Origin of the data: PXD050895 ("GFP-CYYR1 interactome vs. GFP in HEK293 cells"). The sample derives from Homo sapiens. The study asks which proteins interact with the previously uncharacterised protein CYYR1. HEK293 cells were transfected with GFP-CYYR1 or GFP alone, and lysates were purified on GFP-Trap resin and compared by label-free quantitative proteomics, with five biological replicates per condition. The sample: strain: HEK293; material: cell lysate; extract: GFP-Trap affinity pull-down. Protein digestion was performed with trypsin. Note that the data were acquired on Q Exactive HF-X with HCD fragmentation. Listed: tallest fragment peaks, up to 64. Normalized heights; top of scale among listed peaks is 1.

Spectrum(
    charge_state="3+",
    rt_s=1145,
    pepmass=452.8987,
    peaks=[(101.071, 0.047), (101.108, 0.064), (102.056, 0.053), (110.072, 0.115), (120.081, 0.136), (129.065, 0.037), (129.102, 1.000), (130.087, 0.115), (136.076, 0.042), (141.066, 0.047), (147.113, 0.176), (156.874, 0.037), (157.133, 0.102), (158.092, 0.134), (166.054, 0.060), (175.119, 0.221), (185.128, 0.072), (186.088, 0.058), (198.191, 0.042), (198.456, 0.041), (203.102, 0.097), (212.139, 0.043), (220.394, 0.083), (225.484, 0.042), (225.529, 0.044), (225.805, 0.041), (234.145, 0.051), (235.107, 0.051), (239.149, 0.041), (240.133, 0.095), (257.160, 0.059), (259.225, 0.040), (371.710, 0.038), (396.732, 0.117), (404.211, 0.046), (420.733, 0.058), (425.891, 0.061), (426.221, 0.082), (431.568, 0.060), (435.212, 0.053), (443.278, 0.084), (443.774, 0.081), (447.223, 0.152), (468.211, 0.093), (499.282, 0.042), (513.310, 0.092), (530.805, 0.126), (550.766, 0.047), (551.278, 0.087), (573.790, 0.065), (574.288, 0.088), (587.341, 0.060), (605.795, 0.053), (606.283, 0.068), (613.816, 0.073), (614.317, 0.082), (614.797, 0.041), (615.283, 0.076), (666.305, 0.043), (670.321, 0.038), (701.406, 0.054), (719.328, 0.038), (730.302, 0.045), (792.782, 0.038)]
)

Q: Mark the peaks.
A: 147.113: y1 +K, 468.211: y4 +SSM[Oxidation], 615.283: y5 +F, 730.302: y6 +D, 550.766: y9²⁺ +LEK, 614.797: y10²⁺ +Q, 257.160: b2 +KQ, 499.282: b4 +LE, 371.710: b6²⁺ +KD, 605.795: b10²⁺, 129.102: y1-H2O, 130.087: y1-NH3, 404.211: y4-CH4SO, 551.278: y5-CH4SO, 666.305: y6-CH4SO, 606.283: y10-NH3²⁺, 239.149: b2-H2O, 240.133: b2-NH3, 120.081: b2-H2O²⁺, 101.108: a1, 431.568: precursor-CH4SO³⁺, 447.223: precursor-NH3³⁺, 101.071: Imm-Q, 102.056: Imm-E

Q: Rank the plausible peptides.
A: KQLEKDFSSM[Oxidation]K
P(correct): 99%

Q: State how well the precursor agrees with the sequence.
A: We calculate m/z 452.8991, so the error is -0.9 ppm.